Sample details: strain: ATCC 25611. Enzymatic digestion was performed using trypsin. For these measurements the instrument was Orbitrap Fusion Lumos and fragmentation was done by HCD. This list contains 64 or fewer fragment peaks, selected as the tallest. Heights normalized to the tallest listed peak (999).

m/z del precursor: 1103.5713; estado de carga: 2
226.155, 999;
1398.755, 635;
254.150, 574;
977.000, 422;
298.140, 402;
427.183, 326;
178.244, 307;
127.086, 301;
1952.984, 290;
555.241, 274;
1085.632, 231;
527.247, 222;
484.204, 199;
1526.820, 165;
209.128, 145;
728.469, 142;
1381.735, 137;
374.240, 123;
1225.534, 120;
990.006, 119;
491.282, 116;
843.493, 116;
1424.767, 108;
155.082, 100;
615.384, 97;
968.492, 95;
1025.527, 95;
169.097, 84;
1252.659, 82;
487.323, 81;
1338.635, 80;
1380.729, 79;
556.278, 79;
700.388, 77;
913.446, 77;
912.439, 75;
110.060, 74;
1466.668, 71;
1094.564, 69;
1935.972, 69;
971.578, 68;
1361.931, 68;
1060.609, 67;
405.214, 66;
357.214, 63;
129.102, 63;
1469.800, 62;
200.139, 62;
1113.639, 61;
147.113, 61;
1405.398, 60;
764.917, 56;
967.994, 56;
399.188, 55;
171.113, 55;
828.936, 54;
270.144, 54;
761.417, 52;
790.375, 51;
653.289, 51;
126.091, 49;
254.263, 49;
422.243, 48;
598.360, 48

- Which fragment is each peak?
  127.086 a1
129.102 y1-H2O
147.113 y1
155.082 b1
169.097 internal-PA
226.155 a2
254.150 b2
270.144 internal-APT
298.140 internal-PAE
357.214 y3-NH3
374.240 y3
405.214 b4-NH3
422.243 b4
427.183 internal-PAEE
484.204 internal-PAEEG
487.323 y4
555.241 internal-PAEEGA
598.360 y5-NH3
615.384 y5
728.469 y6
790.375 b8-H2O
843.493 y7
967.994 y18-H2O 2+
968.492 y18-NH3 2+
977.000 y18 2+
1085.632 y9
1094.564 prec-H2O 2+
1381.735 y12-NH3
1398.755 y12
1469.800 y13
1526.820 y14
1935.972 y18-NH3
1952.984 y18

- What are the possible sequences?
  (+26)-QVPAEEGAPTDNKDIQLNLK
Est. probability: 0.90
Alternative assignments: nothing close

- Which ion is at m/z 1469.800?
  mz=1469.800; ion=y13; description=the last 13 residues (APTDNKDIQLNLK), charge 1+

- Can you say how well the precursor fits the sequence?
  Error in ppm: +0.1 (calculated m/z 1103.5711).

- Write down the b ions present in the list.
  b1, b2 and b4.

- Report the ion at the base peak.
  The ion a2 accounts for m/z 226.155: the first 2 residues (QV), charge 1+, minus CO.